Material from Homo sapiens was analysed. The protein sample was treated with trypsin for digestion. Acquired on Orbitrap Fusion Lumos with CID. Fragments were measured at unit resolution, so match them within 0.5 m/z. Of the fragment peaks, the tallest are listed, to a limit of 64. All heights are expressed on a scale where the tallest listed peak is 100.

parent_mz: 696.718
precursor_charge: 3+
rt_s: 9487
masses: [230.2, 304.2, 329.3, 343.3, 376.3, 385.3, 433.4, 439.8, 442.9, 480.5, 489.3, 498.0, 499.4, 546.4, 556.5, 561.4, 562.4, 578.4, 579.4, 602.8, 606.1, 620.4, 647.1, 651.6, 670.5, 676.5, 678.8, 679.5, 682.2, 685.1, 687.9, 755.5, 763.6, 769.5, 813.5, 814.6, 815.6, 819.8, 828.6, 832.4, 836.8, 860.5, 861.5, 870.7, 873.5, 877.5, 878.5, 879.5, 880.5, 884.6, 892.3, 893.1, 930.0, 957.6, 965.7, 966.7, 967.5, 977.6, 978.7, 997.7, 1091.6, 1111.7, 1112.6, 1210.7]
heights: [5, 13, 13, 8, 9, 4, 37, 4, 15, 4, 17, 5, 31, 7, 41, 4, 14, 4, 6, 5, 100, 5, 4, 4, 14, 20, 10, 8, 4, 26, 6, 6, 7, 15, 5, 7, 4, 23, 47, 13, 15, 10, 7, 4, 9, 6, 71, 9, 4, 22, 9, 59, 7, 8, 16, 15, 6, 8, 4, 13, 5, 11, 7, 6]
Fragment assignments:
376.3: y1 +K[TMT6plex]
433.4: y2 +G
562.4: y3 +E
676.5: y4 +N
763.6: y5 +S
878.5: y6 +N[Deamidated]
439.8: y6^2
977.6: y7 +V
489.3: y7^2
1091.6: y8 +N
546.4: y8^2
602.8: y9^2 +L
832.4: y13^2
329.3: b1 +[TMT6plex]-V
670.5: b4 +PPF
769.5: b5 +V
884.6: b6 +D
442.9: b6^2
997.7: b7 +L
499.4: b7^2
1111.7: b8 +N
556.5: b8^2
1210.7: b9 +V
606.1: b9^2
828.6: b13^2
860.5: y6-H2O
879.5: y6 M+1
978.7: y7 M+1
1112.6: b8 M+1
Match: [TMT6plex]-VPPFVDLNVN[Deamidated]SNEGK[TMT6plex]
P(correct): 0.95
Not ruled out: n/a
Elemental formula: C88[13C]8H152N20[15N]2O29 | Monoisotopic mass: 2087.1305 Da | Explained intensity: 64% | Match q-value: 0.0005 | From protein: ATP-dependent RNA helicase DDX18 (DDX18, Q9NVP1) | Location: 617-631